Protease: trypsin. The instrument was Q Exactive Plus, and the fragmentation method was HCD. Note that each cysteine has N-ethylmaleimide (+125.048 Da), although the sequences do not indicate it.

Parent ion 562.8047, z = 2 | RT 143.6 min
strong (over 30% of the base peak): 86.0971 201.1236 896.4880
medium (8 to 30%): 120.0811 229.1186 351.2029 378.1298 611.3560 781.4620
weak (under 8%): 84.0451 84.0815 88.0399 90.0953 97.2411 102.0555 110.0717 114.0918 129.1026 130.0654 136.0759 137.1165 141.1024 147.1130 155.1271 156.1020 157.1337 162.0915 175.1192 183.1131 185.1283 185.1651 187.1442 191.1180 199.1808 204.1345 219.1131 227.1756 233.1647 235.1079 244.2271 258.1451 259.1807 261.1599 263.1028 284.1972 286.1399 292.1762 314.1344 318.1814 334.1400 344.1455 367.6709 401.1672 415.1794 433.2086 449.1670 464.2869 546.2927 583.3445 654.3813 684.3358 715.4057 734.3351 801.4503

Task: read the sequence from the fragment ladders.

Given a precursor m/z of 562.8047 and a charge of 2+, the neutral mass equals 1123.595 Da.

y ions: C-terminus first, starting mass water plus a proton (19.018):
y1 147.1130: +128.0952 = K
y2 204.1345: +57.0215 = G
y3 351.2029: +147.0684 = F
y4 464.2869: +113.0840 = L/I
y5 611.3560: +147.0691 = F
y7 781.4620: +170.1060 = a gap (could be A + V, or G + L/I, in either order)
y8 896.4880: +115.0260 = D
The last y ion falls 228.11 short of MH+, which corresponds to a gap (could be D + L/I, or E + V, in either order)

Here is the b series, read from the N-terminus and starting from a proton (1.007):
b2 229.1186: +228.1113 = a gap (could be D + L/I, or E + V, or M + P, in either order)
b3 344.1455: +115.0269 = D
b4 401.1672: +57.0217 = G

b 401.1672 plus y 611.3560 differs from the neutral mass plus two protons by 113.09 = L/I

Partial sequence: {228.1113}DGLFLFGK. I and L are not distinguished.

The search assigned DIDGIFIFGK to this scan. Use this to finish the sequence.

228.1113 = DI (calculated 228.111)
Its calculated mass is 1123.591 Da, and the precursor gives 1123.595.

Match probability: 0.99
Fragment ions:
| m/z | ion |
|---|---|
| 147.1130 | y1+ +K |
| 204.1345 | y2+ +G |
| 351.2029 | y3+ +F |
| 464.2869 | y4+ +I |
| 611.3560 | y5+ +F |
| 781.4620 | y7+ +GI |
| 896.4880 | y8+ +D |
| 229.1186 | b2+ +DI |
| 344.1455 | b3+ +D |
| 401.1672 | b4+ +G |
| 129.1026 | y1-H2O+ |
| 88.0399 | a1+ |
| 201.1236 | a2+ |
| 233.1647 | internal IF-CO |
| 261.1599 | internal IF |
| 286.1399 | internal IDG |
| 318.1814 | internal GIF |
| 433.2086 | internal DGIF |
| 84.0815 | immonium K-NH3 |
| 86.0971 | immonium L/I |
| 120.0811 | immonium F |